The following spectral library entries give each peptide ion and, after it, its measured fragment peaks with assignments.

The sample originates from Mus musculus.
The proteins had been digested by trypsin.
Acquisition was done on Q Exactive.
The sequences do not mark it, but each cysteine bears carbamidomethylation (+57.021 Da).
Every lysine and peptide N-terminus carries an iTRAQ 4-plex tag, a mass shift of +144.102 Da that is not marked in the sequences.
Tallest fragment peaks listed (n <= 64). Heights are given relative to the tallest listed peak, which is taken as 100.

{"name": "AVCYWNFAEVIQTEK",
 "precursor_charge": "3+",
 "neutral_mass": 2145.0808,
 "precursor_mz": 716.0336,
 "peak_list": [[110.071, 19], [120.081, 87, "Imm-F"], [130.065, 30], [136.076, 15, "Imm-Y"], [145.108, 14, "tag ion"], [159.092, 87, "Imm-W"], [175.119, 11], [187.087, 14], [201.087, 16, "internal-AE"], [216.145, 9, "b1"], [219.113, 12, "internal-FA"], [234.124, 10, "internal-NF-CO"], [242.149, 10, "internal-IQ"], [251.150, 11], [262.118, 9, "internal-NF"], [291.215, 87, "y1"], [301.130, 10, "internal-WN"], [306.159, 24], [315.215, 22, "b2"], [316.180, 10, "y4-H2O 2+"], [378.246, 10], [384.236, 22], [388.209, 10], [398.700, 14], [402.247, 19, "y2-H2O"], [412.697, 24], [420.257, 42, "y2"], [435.202, 9], [447.251, 10, "a3"], [469.718, 9], [471.247, 17], [475.246, 53, "b3"], [489.259, 11], [521.305, 78, "y3"], [543.253, 57], [547.299, 27], [548.285, 16], [599.307, 13], [610.315, 16, "a4"], [614.327, 14], [617.316, 47], [631.353, 24, "y4-H2O"], [632.337, 46, "y4-NH3"], [638.309, 91, "b4"], [649.364, 43, "y4"], [685.345, 14], [749.320, 12], [762.448, 52, "y5"], [775.401, 10], [796.395, 14, "a5"], [803.396, 15], [804.399, 15], [809.376, 11], [824.389, 36, "b5"], [861.516, 17, "y6"], [938.431, 100, "b6"], [990.559, 13, "y7"], [1085.499, 24, "b7"], [1099.517, 12], [1100.522, 12], [1156.534, 11, "b8"], [1228.562, 11], [1229.567, 16], [1285.578, 11, "b9"]]}
Probability: 99%